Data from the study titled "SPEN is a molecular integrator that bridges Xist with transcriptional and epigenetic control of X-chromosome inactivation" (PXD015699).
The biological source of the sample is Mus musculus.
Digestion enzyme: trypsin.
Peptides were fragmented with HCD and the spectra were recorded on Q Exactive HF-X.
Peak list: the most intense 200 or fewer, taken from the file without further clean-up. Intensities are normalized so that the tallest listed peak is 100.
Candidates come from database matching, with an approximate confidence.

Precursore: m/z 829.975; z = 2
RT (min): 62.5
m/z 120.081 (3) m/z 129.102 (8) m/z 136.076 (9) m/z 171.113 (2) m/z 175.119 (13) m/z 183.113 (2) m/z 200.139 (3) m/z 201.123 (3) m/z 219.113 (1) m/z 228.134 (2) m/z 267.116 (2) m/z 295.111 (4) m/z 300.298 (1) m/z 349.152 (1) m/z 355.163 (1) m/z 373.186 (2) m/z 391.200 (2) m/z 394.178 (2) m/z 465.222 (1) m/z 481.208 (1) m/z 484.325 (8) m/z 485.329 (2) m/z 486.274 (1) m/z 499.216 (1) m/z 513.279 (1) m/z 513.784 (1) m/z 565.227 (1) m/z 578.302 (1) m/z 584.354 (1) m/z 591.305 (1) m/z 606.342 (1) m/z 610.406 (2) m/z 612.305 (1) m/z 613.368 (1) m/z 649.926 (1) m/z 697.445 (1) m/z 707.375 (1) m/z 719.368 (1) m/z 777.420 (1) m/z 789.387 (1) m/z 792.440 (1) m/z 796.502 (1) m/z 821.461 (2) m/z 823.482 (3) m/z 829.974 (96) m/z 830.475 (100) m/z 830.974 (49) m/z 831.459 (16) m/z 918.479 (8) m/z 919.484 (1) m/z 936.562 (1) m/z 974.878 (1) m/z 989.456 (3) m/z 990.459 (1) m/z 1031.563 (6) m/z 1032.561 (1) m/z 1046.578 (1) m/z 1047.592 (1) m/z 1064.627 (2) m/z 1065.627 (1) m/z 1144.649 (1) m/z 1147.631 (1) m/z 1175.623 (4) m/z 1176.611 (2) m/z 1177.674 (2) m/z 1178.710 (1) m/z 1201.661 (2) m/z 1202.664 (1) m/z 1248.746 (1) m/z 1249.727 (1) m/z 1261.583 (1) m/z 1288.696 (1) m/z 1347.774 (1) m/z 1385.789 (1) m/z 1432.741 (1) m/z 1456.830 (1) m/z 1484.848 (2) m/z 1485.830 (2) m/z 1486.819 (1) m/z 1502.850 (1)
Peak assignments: 175.119 y1, 484.325 y4, 613.368 y5, 295.111 b2, 394.178 b3, 465.222 b4, 578.302 b5, 1046.578 b9, 1175.623 b10, 1484.848 b13, 823.482 y7-NH3, 936.562 y8-NH3, 1064.627 y9-NH3, 1248.746 y11-NH3, 267.116 a2, 1147.631 a10, 1456.830 a13, 821.461 p-NH3++, 829.974 p++, 171.113 int VA, 136.076 imm(Y), 485.329 y4 M+1, 830.475 p++ M+1, 830.974 p++ M+2, 1065.627 y9-NH3 M+1
Best hit: YMVALQIAREPLVR
P(correct): 0.99
Bonds covered: 7 of 13; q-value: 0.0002; Protein match: Transcription elongation factor SPT6 (Supt6h, Q62383); Measured neutral mass: 1657.935 Da; Residues the ladder does not order: Y1-M2, Q6-R9, P11-V13
Likely interfering peptide: EVGSSGLLSPQFQGVR [z=2] - 918.479 y8, 1031.563 y9, 1144.649 y10, 1201.661 y11, 1288.696 y12